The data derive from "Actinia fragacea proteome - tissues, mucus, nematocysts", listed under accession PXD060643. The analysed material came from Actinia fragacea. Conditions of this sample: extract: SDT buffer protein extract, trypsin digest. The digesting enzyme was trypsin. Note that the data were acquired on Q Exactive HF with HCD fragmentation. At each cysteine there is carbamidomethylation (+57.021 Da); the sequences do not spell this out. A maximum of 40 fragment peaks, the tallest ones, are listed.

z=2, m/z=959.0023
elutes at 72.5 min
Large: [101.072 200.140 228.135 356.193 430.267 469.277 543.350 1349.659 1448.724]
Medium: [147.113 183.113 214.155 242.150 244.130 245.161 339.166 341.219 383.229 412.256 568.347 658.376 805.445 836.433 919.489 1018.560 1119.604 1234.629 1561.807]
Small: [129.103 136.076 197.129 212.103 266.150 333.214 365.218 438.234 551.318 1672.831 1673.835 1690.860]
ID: NIQLVDDTVNFDLPSVK
Conf.: 99%
Could also be: none in contention
Modified residues: none
Precursor error: +0.5 ppm
Cleavages seen: 14 of 16
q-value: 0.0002
From protein: Hemicentin-1-like (LOC116297261, A0A6P8I0R0)
Measured neutral mass: 1915.990 Da
Order not fixed by the main ion series: N1-I2, S15-V16
Peaks accounted for:
* 430.267 = y4
* 356.193 = b3
* 200.140 = a2
* 1349.659 = y12
* 1448.724 = y13
* 228.135 = b2
* 469.277 = b4
* 543.350 = y5
* 101.072 = immonium Q
* 1561.807 = y14
* 242.150 = int. IQ
* 919.489 = y8
* 1119.604 = y10
* 214.155 = int. IQ-CO
* 658.376 = y6
* 1234.629 = y11
* 805.445 = y7
* 339.166 = b3-NH3
* 341.219 = int. QLV
* 1018.560 = y9
* 147.113 = y1
* 836.433 = y15-H2O++
* 412.256 = y4-H2O
* 568.347 = b5
* 333.214 = y3
* 129.103 = y1-H2O
* 1673.835 = y15-NH3 isotope
* 551.318 = b5-NH3
* 1672.831 = y15-NH3